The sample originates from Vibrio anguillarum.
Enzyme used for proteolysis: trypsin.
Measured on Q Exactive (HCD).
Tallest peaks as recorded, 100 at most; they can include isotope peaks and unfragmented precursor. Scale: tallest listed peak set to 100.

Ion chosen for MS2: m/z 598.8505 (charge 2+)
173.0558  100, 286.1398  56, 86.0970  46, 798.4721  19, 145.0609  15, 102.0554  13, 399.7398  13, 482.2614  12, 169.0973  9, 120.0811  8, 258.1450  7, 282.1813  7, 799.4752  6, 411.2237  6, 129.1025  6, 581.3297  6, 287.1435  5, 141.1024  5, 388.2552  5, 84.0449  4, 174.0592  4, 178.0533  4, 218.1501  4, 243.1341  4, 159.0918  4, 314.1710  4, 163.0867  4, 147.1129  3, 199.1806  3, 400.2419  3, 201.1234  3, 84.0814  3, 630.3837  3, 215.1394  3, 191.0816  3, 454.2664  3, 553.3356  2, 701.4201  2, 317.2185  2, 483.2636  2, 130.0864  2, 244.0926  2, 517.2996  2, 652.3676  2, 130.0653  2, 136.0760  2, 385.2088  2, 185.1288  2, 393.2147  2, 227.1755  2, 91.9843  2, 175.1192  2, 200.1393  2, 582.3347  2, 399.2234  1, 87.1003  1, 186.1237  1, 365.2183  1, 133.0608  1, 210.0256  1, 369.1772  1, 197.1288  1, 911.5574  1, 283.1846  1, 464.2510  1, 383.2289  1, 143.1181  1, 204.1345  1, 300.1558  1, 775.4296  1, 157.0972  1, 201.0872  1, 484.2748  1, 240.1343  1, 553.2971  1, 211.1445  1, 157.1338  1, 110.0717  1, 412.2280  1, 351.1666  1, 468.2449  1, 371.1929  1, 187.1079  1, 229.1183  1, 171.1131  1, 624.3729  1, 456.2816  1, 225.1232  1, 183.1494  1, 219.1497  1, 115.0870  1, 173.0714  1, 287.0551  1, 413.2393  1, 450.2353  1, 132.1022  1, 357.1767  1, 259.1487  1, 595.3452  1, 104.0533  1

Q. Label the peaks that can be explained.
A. y1 +K = 147.11 | y2 +A = 218.15 | y3 +V = 317.22 | y4 +A = 388.26 | y5 +E = 517.30 | y6 +L = 630.38 | y7 +A = 701.42 | y8 +P = 798.47 | y8++ = 399.74 | y9 +L = 911.56 | y9++ = 456.28 | b1 +(+43.01)-E = 173.06 | b2 +L = 286.14 | b3 +L = 399.22 | y1-H2O = 129.10 | y1-NH3 = 130.09 | y2-H2O = 200.14 | y2-NH3 = 201.12 | a1 = 145.06 | a2 = 258.15 | internal PA-CO = 141.10 | internal AV-CO = 143.12 | internal AL-CO = 157.13 | internal PA = 169.10 | internal AV = 171.11 | internal LP-CO = 183.15 | internal AL = 185.13 | internal LL-CO = 199.18 | internal EA = 201.09 | internal LP = 211.14 | internal LE-CO = 215.14 | internal LE-H2O = 225.12 | internal LL = 227.18 | internal LE = 243.13 | internal LPA = 282.18 | internal EAV = 300.16 | internal ALE = 314.17 | internal EAVA = 371.19 | internal ALEA = 385.21 | internal PALE = 411.22 | internal LEAV = 413.24 | internal PALEA = 482.26 | internal PALEAV = 581.33 | imm(E-H2O) = 84.04 | imm(K-NH3) = 84.08 | imm(L/I) = 86.10 | imm(E) = 102.06 | imm(L/I) iso1 = 87.10 | b1 iso1 = 174.06 | a2 iso1 = 259.15 | internal LPA iso1 = 283.18 | b2 iso1 = 287.14 | y8++ iso1 = 400.24 | internal PALE iso1 = 412.23 | internal PALEA iso1 = 483.26 | internal PALEAV iso1 = 582.33 | y8 iso1 = 799.48

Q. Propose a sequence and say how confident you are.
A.
#1 (+43.01)-ELLPALEAVAK (90%)

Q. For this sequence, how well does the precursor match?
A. Calc. m/z 598.8479, error +4.3 ppm.

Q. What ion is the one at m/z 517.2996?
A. The peak at m/z 517.2996 belongs to y5, i.e. the last 5 residues (EAVAK), charge 1+.